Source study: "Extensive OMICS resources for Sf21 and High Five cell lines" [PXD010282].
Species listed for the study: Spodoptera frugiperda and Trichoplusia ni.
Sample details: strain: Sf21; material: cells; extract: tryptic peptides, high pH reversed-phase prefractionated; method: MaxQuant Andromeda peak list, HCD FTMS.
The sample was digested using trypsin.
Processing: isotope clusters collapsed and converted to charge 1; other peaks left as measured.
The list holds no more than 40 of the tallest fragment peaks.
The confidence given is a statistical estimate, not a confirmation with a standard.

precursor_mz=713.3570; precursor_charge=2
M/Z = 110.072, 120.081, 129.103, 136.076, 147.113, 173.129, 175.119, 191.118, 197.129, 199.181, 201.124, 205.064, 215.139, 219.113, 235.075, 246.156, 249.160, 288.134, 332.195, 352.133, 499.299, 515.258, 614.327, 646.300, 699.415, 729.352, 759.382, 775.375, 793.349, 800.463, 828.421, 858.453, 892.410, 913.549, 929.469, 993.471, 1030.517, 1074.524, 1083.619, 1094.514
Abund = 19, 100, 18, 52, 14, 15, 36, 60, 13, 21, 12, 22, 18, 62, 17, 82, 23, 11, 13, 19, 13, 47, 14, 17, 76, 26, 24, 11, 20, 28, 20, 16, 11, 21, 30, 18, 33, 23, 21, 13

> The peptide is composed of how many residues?
Its length is 12 residues.

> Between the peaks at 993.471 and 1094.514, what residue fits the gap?
The gap is 101.043, which matches threonine (T), residue mass 101.048.

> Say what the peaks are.
120.081 F immonium, 219.113 b2, 191.118 a2, 175.119 y1, 1030.517 y9-CH4SO, 929.469 y8-CH4SO, 729.352 y6-CH4SO, 793.349 y6, 828.421 y7-CH4SO, 993.471 y8, 614.327 y5-CH4SO, 1094.514 y9, 499.299 y4-CH4SO, 332.195 b3, 892.410 y7

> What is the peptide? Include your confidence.
AFLTTVDDQIM[Oxidation]R (99%)